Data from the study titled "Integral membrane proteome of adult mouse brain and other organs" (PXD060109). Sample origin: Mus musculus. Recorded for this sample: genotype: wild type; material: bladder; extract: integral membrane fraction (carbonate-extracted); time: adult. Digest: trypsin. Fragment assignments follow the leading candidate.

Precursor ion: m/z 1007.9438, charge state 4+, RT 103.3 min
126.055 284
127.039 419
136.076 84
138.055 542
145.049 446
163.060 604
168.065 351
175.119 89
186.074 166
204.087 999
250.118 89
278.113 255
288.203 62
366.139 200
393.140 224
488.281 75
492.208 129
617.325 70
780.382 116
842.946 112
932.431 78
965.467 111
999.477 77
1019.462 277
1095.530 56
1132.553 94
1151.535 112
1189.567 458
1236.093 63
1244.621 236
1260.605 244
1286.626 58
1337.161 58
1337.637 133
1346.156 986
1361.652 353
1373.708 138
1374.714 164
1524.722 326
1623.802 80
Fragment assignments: {"175.119": "y1", "288.203": "y2", "488.281": "y4", "617.325": "y5", "780.382": "y6", "965.467": "y9", "1151.535": "y11", "1095.530": "y20++", "138.055": "HexNAc fragment oxonium", "168.065": "HexNAc-2H2O oxonium", "186.074": "HexNAc-H2O oxonium", "204.087": "HexNAc oxonium", "366.139": "HexHexNAc oxonium", "1244.621": "Y0++", "1346.156": "Y1++", "136.076": "imm Y"}
Potential peptides:
1. NALN[+1540.5285]LTFHAQNLGEGGAYEAELR	90%
Mods: an N-glycan of composition HexNAc2Hex7 on N4
Elemental formula: C166H262N34O81
Mass error: +0.8 ppm
Intensity explained: 45%
Backbone bonds with an ion: 8 of 22
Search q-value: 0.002
Source protein: Integrin alpha-5 (Itga5, P11688)
Location: 675-697
Taxon: Mus musculus
Neutral mass: 4027.746 Da
Order taken from the database: N1-L3, N4-L12, G13-E14, G15-A17, A20-E21